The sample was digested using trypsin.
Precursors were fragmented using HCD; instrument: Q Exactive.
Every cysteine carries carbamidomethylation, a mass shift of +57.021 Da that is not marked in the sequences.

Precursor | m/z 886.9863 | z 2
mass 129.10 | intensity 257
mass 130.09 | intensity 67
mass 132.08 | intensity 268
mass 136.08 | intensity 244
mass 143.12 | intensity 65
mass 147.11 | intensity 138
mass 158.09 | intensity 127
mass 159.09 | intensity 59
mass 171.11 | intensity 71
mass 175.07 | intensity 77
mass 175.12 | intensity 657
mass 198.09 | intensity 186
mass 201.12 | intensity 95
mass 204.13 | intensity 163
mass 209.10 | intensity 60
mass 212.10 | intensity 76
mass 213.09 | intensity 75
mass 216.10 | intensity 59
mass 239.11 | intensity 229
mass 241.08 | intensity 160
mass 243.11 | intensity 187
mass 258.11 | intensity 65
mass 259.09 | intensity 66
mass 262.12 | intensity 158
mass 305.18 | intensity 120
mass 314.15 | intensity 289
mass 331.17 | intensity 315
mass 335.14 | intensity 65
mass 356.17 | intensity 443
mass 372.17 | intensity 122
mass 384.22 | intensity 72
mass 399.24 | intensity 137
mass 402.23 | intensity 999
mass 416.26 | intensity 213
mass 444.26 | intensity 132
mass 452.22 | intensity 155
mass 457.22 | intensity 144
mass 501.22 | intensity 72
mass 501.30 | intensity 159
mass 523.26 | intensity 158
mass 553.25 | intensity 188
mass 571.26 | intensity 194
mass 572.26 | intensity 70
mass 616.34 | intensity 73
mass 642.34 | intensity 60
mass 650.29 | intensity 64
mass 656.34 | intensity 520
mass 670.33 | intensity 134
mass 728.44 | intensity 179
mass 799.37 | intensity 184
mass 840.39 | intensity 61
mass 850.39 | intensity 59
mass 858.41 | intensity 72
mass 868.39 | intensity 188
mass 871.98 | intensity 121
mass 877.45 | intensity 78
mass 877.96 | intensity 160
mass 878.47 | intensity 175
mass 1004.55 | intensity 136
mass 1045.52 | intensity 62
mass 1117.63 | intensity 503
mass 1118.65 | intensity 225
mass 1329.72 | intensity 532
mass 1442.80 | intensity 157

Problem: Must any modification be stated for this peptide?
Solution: No, nothing to report.

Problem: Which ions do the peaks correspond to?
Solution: 175.12 -> y(1); 416.26 -> y(4); 728.44 -> y(7); 1004.55 -> y(9); 1117.63 -> y(10); 1329.72 -> y(12); 1442.80 -> y(13); 175.07 -> b(2); 331.17 -> b(3); 444.26 -> b(4); 656.34 -> b(6); 1045.52 -> b(9); 523.26 -> b(9)(2+); 158.09 -> y(1)-17; 399.24 -> y(4)-17; 314.15 -> b(3)-17; 878.47 -> precursor-17(2+); 384.22 -> int AQIA

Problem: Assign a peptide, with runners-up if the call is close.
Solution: {"SSRLPDIFEAQIAGLR": 0.99}